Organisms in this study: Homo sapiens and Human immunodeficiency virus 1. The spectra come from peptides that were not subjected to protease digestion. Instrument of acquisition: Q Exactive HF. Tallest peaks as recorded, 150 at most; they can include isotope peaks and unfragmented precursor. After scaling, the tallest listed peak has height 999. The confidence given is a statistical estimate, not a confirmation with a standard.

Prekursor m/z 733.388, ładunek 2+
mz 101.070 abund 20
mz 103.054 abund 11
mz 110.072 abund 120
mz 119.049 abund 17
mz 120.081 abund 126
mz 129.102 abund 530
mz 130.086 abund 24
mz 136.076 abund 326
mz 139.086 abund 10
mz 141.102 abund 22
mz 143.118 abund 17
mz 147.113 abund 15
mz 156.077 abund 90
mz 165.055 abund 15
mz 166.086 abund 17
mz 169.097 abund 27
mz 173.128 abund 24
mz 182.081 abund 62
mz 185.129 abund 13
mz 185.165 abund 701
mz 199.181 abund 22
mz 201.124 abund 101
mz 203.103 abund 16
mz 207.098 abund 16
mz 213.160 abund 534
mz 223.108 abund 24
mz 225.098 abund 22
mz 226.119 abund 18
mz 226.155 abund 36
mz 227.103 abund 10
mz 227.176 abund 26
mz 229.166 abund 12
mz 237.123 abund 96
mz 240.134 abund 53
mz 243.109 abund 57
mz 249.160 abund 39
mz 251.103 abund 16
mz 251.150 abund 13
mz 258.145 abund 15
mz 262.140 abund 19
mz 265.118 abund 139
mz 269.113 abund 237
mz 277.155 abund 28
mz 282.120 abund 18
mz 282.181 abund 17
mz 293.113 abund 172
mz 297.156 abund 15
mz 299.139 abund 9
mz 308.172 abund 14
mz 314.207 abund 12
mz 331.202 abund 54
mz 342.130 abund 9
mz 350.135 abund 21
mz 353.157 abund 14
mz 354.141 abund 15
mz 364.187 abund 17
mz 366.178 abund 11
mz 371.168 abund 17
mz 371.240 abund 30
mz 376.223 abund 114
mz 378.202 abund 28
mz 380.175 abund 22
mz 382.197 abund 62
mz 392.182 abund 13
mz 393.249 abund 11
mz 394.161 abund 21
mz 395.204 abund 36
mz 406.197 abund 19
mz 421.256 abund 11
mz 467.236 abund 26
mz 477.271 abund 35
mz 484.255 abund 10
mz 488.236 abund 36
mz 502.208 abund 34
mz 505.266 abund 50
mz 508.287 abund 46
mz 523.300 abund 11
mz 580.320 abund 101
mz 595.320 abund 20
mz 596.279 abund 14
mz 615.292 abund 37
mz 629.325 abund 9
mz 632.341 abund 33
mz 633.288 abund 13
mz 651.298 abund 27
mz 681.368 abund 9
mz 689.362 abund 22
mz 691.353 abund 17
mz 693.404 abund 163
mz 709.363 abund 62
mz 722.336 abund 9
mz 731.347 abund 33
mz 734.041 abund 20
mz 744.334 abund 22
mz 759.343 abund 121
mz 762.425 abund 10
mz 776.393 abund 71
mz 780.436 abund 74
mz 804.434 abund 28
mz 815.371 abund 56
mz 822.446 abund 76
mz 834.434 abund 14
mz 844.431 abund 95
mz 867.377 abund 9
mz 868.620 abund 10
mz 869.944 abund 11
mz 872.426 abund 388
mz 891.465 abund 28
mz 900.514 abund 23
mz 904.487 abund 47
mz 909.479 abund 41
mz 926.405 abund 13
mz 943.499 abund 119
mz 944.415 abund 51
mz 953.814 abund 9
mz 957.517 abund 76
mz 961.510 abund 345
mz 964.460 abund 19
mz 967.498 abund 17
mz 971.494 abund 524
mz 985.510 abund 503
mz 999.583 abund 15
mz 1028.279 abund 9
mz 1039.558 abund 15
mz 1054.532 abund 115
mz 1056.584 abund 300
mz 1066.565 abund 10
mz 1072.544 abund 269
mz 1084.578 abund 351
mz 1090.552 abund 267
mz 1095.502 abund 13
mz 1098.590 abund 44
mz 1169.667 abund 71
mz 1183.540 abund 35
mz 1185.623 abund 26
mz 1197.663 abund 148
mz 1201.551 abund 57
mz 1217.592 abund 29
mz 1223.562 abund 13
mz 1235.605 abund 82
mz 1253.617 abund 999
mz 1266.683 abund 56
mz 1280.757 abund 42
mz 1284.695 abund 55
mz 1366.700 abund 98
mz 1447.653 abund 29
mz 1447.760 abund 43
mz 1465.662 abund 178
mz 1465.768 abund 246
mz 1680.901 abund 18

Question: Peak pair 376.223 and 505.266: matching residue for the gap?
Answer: Difference 129.043, in line with glutamate (E) (residue mass 129.043).

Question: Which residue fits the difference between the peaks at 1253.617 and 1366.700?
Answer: The difference is 113.083, which corresponds to leucine or isoleucine (L/I), residue mass 113.084.

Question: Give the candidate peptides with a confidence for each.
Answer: VIYEGKSGHILSY, almost certain

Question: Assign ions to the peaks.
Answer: 182.081 y1 | 269.113 y2 | 382.197 y3 | 632.341 y5 | 689.362 y6 | 776.393 y7 | 904.487 y8 | 961.510 y9 | 1090.552 y10 | 1253.617 y11 | 1366.700 y12 | 213.160 b2 | 376.223 b3 | 505.266 b4 | 834.434 b8 | 971.494 b9 | 1084.578 b10 | 1197.663 b11 | 1284.695 b12 | 251.103 y2-H2O | 364.187 y3-H2O | 477.271 y4-H2O | 943.499 y9-H2O | 1072.544 y10-H2O | 1235.605 y11-H2O | 1066.565 b10-H2O | 1266.683 b12-H2O | 185.165 a2 | 1056.584 a10 | 1169.667 a11 | 1465.768 parent | 173.128 LS-CO internal | 199.181 IL-CO internal | 201.124 LS internal | 227.176 IL internal | 249.160 IY-CO internal | 251.150 HI internal | 265.118 YE-CO internal | 277.155 IY internal | 282.120 SGH internal | 293.113 YE internal | 308.172 GHI internal | 314.207 ILS internal | 350.135 YEG internal | 395.204 SGHI internal | 406.197 IYE internal | 421.256 GHIL internal | 110.072 immonium H | 136.076 immonium Y

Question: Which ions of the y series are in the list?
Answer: y1, y2, y3, y5, y6, y7, y8, y9, y10, y11 and y12.

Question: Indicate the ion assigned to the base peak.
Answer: Assignment for m/z 1253.617: y11, i.e. the last 11 residues (YEGKSGHILSY), charge 1+.

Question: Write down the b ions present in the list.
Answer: b2, b3, b4, b8, b9, b10, b11 and b12.